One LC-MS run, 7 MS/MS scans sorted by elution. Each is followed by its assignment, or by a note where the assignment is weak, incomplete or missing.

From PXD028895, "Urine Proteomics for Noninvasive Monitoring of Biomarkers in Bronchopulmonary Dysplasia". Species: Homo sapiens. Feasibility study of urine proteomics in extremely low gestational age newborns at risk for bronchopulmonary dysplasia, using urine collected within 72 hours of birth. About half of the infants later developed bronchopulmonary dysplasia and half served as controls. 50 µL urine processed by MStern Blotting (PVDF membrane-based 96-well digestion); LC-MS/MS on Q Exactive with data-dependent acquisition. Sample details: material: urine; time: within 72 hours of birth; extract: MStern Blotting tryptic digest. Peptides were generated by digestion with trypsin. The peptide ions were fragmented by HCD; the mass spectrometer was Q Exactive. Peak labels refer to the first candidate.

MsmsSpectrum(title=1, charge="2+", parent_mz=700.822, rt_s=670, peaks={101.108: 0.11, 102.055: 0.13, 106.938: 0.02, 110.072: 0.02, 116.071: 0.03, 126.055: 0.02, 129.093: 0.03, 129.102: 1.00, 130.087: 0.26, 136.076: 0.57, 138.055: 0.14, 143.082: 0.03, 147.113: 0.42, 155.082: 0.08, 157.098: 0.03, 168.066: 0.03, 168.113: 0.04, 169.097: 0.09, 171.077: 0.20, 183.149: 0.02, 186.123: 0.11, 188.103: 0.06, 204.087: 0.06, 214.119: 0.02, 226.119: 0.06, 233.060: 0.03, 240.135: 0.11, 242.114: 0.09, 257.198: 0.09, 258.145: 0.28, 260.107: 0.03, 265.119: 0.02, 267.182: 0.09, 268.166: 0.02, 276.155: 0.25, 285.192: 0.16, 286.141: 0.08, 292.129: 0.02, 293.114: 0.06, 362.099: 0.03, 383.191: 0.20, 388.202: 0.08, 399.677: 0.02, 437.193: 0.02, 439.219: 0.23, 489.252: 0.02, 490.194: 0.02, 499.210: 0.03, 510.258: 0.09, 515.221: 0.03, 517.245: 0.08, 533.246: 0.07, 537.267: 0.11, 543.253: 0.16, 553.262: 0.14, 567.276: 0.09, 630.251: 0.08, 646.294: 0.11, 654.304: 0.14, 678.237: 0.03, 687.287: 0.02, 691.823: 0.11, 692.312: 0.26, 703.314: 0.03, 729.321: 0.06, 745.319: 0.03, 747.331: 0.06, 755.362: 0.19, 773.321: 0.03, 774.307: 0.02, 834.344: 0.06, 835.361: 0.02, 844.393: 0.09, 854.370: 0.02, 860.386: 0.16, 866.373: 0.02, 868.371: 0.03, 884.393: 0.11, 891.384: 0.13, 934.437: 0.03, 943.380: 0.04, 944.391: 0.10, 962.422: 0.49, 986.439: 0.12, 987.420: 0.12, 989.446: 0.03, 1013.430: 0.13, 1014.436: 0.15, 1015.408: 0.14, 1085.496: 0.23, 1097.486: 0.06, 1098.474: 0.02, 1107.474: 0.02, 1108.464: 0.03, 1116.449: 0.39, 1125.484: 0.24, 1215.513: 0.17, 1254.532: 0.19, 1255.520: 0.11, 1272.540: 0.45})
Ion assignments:
147.11  y_1 +K
276.16  y_2 +E
439.22  y_3 +Y
510.26  y_4 +A
567.28  y_5 +G
654.30  y_6 +S
755.36  y_7 +T
884.39  y_8 +E
1013.43  y_9 +E
1116.45  y_10 +C
1215.51  y_11 +V
1272.54  y_12 +G
186.12  b_2 +KG
285.19  b_3 +V
388.20  b_4 +C
517.25  b_5 +E
646.29  b_6 +E
747.33  b_7 +T
891.38  b_9 +SG
962.42  b_10 +A
1125.48  b_11 +Y
1254.53  b_12 +E
129.10  y_1-18
130.09  y_1-17
258.15  y_2-18
1255.52  y_12-17
168.11  b_2-18
169.10  b_2-17
267.18  b_3-18
268.17  b_3-17
729.32  b_7-18
437.19  b_9-18^2
1107.47  b_11-18
1108.46  b_11-17
101.11  a_1
257.20  a_3
489.25  a_5
1097.49  a_11
691.82  parent-18^2
692.31  parent-17^2
157.10  internal GV
233.06  internal CE
260.11  internal GVC
265.12  internal YE-28
292.13  internal GAY
293.11  internal YE
362.10  internal CEE
102.06  imm(E)
136.08  imm(Y)
1014.44  y_9 13C
Peptide: KGVCEETSGAYEK 99%
Matched intensity: 70%
From protein: Protein AMBP (AMBP, P02760)
Protein positions: 88-100
Order not shown by the fragments: none

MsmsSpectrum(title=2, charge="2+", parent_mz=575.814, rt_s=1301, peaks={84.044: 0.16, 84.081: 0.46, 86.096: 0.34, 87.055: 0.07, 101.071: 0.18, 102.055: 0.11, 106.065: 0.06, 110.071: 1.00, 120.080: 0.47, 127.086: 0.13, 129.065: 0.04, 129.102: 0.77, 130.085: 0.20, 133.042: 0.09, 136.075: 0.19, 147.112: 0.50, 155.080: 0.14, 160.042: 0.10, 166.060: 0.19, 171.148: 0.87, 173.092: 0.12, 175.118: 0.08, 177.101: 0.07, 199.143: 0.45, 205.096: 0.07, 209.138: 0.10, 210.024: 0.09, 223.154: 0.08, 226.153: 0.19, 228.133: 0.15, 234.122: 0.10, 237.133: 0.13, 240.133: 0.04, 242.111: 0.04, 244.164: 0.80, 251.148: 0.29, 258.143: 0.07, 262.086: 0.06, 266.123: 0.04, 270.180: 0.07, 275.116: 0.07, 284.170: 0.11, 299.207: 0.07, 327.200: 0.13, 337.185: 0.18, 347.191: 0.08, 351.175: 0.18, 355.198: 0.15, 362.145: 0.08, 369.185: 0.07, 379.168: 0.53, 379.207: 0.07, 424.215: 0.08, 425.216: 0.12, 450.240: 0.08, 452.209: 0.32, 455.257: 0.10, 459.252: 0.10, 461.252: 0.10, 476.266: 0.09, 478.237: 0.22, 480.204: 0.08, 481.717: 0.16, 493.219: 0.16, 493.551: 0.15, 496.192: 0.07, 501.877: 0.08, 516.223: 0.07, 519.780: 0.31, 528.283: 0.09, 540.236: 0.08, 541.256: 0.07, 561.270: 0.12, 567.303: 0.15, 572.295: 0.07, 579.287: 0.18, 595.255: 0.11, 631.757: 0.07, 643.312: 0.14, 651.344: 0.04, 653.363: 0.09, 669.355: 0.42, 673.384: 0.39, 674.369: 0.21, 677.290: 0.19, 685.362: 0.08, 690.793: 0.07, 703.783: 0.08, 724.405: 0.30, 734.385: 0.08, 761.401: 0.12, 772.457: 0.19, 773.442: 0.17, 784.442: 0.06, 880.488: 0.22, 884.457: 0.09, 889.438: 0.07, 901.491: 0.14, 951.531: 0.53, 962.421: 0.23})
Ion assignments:
147.11  y_1 +K
244.16  y_2 +P
459.25  y_4 +SQ
673.38  y_6 +TL
772.46  y_7 +V
455.26  y_8^2 +H
242.11  b_2 +[Formyl]-VN
379.17  b_3 +H
478.24  b_4 +V
579.29  b_5 +T
129.10  y_1-18
130.09  y_1-17
226.15  y_2-18
355.20  y_3-17
362.15  b_3-17
561.27  b_5-18
889.44  b_8-18
351.18  a_3
450.24  a_4
567.30  parent-17^2
84.04  imm(Q-17)
84.08  imm(K-17)
86.10  imm(L/I)
87.06  imm(N)
101.07  imm(Q)
110.07  imm(H)
Peptide: [Formyl]-VNHVTLSQPK 90%
Matched intensity: 40%
From protein: Beta-2-microglobulin (B2M, P61769)
Protein positions: 102-111
Order not shown by the fragments: V1-N2, S7-Q8

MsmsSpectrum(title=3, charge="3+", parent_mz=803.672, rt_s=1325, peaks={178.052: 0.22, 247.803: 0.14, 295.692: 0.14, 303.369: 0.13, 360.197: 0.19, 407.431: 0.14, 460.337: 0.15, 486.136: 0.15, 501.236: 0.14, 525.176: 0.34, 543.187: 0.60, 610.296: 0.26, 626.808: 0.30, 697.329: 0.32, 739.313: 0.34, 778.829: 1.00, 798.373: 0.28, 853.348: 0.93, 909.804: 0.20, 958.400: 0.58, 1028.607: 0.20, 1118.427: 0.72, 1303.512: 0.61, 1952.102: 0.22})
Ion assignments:
360.20  y_3 +ANR
610.30  y_5 +SY
697.33  y_6 +S
798.37  y_7 +T
958.40  y_8 +C[Carbamidomethyl]
1118.43  y_9 +C[Carbamidomethyl]
1303.51  y_11 +GQ
778.83  y_14^2 +PGV
543.19  b_4
739.31  b_6 +PV
853.35  b_7 +N
525.18  b_4-18
Peptide: [Formyl]-HEM[Oxidation]TPVNPGVGQC[Carbamidomethyl]C[Carbamidomethyl]TSSYANR 75%; HEM[Oxidation]T[Formyl]PVNPGVGQC[Carbamidomethyl]C[Carbamidomethyl]TSSYANR 10%; none of these 15%
The peaks do not settle the modification site.
From protein: Alpha-fetoprotein (AFP, P02771)
Protein positions: 488-508

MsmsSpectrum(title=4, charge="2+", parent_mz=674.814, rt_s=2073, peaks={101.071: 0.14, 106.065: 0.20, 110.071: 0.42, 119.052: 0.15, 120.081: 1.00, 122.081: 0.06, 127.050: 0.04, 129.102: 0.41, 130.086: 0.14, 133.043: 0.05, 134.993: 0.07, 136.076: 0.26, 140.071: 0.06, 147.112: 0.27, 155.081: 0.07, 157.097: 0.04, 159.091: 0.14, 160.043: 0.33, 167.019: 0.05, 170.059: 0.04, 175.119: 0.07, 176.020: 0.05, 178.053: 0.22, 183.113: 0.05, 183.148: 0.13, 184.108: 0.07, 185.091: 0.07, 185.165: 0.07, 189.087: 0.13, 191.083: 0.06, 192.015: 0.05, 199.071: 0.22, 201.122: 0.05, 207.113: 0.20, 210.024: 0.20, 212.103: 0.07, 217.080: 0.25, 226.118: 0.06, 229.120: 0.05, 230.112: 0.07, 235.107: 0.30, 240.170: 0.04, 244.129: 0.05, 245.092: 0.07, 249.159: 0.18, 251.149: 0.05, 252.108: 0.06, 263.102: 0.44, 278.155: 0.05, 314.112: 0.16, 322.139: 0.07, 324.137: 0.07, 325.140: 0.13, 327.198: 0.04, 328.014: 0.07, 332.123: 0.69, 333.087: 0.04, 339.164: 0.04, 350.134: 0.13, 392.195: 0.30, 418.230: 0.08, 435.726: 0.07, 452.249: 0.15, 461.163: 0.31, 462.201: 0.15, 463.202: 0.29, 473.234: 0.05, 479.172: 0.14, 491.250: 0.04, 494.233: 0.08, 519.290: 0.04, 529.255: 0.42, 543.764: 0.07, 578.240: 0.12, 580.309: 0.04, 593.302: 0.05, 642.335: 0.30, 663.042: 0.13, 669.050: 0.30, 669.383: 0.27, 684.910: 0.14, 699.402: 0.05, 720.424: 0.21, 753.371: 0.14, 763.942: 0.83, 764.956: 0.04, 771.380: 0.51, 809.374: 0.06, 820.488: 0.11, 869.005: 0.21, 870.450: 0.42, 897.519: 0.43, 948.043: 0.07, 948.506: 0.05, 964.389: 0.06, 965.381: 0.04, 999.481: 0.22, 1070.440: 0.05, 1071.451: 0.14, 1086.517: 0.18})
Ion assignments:
147.11  y_1 +K
278.16  y_2 +M
392.20  y_3 +N
529.26  y_4 +H
642.34  y_5 +L
771.38  y_6 +E
870.45  y_7 +V
435.73  y_7^2
999.48  y_8 +E
1086.52  y_9 +S
543.76  y_9^2
263.10  b_2 +[Formyl]-SF
350.13  b_3 +S
479.17  b_4 +E
578.24  b_5 +V
129.10  y_1-18
130.09  y_1-17
753.37  y_6-18
491.25  y_8-18^2
245.09  b_2-18
332.12  b_3-18
461.16  b_4-18
235.11  a_2
322.14  a_3
189.09  internal SE-28
199.07  internal SE-18
217.08  internal SE
251.15  internal LH
252.11  internal HN
494.23  internal ELHN
110.07  imm(H)
120.08  imm(F)
Peptide: [Formyl]-SFSEVELHNMK 85%; S[Formyl]FSEVELHNMK 5%
The peaks do not settle the modification site.
Matched intensity: 50%
From protein: Dystroglycan 1 (DAG1, Q14118)
Protein positions: 216-226
Order not shown by the fragments: S1-F2

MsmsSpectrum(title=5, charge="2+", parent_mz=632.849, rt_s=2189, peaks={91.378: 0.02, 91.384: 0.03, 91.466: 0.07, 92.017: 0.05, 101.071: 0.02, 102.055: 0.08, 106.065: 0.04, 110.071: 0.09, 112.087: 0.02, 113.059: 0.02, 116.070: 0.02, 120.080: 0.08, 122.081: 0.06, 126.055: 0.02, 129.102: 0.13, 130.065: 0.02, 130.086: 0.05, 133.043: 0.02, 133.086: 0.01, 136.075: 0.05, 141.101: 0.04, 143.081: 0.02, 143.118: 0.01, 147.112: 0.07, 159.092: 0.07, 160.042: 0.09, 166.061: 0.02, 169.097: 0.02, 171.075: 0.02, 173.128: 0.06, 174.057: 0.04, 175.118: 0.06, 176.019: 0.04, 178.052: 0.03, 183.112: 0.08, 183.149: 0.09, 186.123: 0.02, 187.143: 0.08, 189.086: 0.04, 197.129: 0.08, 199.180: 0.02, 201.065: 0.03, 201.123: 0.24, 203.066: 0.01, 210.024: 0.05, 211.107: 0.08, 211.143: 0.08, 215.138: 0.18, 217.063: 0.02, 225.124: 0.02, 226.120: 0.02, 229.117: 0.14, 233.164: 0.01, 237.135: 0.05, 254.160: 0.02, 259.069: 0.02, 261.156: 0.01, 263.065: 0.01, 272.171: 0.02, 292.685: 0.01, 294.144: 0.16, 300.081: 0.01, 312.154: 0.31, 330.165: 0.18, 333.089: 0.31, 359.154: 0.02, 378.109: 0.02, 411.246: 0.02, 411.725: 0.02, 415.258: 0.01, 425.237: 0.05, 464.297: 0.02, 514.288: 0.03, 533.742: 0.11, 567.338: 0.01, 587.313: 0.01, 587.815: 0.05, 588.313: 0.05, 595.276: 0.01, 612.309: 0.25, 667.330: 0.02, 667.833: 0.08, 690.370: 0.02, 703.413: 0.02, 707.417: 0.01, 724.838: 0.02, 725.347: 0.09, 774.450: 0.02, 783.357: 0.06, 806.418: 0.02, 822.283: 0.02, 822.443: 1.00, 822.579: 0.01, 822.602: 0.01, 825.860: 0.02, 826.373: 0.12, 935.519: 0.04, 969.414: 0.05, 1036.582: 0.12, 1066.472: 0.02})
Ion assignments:
359.15  y_3 +PQD
612.31  y_5 +PR
822.44  y_7 +PL
411.73  y_7^2
935.52  y_8 +L
1036.58  y_9 +T
229.12  b_2 +EV
330.17  b_3 +T
595.28  y_5-17
211.11  b_2-18
312.15  b_3-18
425.24  b_4-18
102.06  a_1
201.12  a_2
464.30  internal PLPR
101.07  imm(Q)
112.09  imm(R-17)
Peptide: EVTLPLPRPQD 99%
Matched intensity: 41%
From protein: Collagen alpha-1(XII) chain (COL12A1, Q99715)
Protein positions: 1561-1571
Cleavage: one end was not made by the enzyme
Order not shown by the fragments: E1-V2, P5-L6, P7-R8, P9-D11

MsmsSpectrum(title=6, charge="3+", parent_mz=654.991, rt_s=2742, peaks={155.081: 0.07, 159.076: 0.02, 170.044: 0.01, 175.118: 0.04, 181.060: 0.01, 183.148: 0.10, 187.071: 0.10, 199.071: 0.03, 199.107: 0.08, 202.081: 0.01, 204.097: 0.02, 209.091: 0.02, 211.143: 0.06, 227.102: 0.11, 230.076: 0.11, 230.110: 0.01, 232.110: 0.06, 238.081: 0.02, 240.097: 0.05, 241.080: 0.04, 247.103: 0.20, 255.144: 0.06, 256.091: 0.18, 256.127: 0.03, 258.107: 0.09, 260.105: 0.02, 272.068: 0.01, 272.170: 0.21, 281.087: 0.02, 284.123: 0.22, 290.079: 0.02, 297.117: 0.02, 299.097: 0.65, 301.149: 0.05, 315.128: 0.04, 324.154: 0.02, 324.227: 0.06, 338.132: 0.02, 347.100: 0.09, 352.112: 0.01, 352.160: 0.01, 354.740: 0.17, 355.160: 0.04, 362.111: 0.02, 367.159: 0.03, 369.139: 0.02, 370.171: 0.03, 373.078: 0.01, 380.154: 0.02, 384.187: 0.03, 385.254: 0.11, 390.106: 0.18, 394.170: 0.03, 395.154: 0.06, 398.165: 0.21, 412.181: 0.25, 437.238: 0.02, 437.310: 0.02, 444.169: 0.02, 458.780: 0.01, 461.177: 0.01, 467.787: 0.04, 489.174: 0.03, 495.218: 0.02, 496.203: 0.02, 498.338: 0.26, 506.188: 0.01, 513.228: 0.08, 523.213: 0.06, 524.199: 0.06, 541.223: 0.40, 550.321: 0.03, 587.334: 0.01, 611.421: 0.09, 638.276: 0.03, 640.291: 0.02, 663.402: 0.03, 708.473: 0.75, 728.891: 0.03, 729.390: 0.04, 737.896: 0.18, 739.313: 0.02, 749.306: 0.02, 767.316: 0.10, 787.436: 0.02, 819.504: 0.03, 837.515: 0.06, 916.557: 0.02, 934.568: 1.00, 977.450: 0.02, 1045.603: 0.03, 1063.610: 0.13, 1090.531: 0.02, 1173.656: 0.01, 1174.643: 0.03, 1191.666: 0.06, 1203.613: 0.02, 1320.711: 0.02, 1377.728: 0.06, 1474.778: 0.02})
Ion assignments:
175.12  y_1 +R
272.17  y_2 +P
385.25  y_3 +I
498.34  y_4 +L
611.42  y_5 +I
708.47  y_6 +P
354.74  y_6^2
837.52  y_7 +E
934.57  y_8 +P
467.79  y_8^2
1063.61  y_9 +E
1191.67  y_10 +Q
1320.71  y_11 +E
1377.73  y_12 +G
1474.78  y_13 +P
737.90  y_13^2
787.44  y_14^2 +V
230.08  b_2 +[Carbamyl]-GE
390.11  b_3 +C[Carbamidomethyl]
489.17  b_4 +V
255.14  y_2-17
819.50  y_7-18
916.56  y_8-18
458.78  y_8-18^2
1045.60  y_9-18
1173.66  y_10-18
1174.64  y_10-17
587.33  y_10-18^2
728.89  y_13-18^2
202.08  a_2
362.11  a_3
461.18  a_4
155.08  internal PG
159.08  internal GE-28
183.15  internal PI-28
187.07  internal GE
199.11  internal EP-28
209.09  internal EP-18
211.14  internal PI
227.10  internal EP
230.11  internal EQ-28
232.11  internal C[Carbamidomethyl]V-28
240.10  internal EQ-18
258.11  internal EQ
260.11  internal C[Carbamidomethyl]V
272.07  internal EC[Carbamidomethyl]-18
284.12  internal PGE
290.08  internal EC[Carbamidomethyl]
297.12  internal GEQ-18
315.13  internal GEQ
324.15  internal PEP
324.23  internal PIL
355.16  internal QEP
412.18  internal PGEQ
437.24  internal PEPI
437.31  internal PILI
444.17  internal GEQE
541.22  internal PGEQE
550.32  internal PEPIL
638.28  internal PGEQEP
663.40  internal PEPILI
729.39  y_13-18^2 13C
Peptide: [Carbamyl]-GEC[Carbamidomethyl]VPGEQEPEPILIPR 80%; none of these 20%

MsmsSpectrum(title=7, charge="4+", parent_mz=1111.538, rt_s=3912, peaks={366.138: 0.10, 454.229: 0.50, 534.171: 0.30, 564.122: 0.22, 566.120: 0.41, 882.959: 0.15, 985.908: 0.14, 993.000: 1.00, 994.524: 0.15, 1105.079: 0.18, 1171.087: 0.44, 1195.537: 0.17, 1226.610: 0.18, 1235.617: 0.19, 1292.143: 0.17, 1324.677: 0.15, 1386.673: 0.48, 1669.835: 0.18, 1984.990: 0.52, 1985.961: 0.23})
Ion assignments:
1669.84  y_13
1984.99  y_16 +PAF
993.00  y_16^2
1171.09  y_19^2 +N[Deamidated]QL
1235.62  y_20^2 +E
1292.14  y_21^2 +L
1226.61  y_20-18^2
454.23  b_5-18
Peptide: DALTAIEKPTGDEQSSGC[Carbamidomethyl]LEN[Deamidated]QLPAFLEELC[Carbamidomethyl]HEKEILEK 40%; DALTAIEKPTGDEQSSGC[Carbamidomethyl]LENQ[Deamidated]LPAFLEELC[Carbamidomethyl]HEKEILEK 20%; none of these 40%
The peaks do not settle the modification site.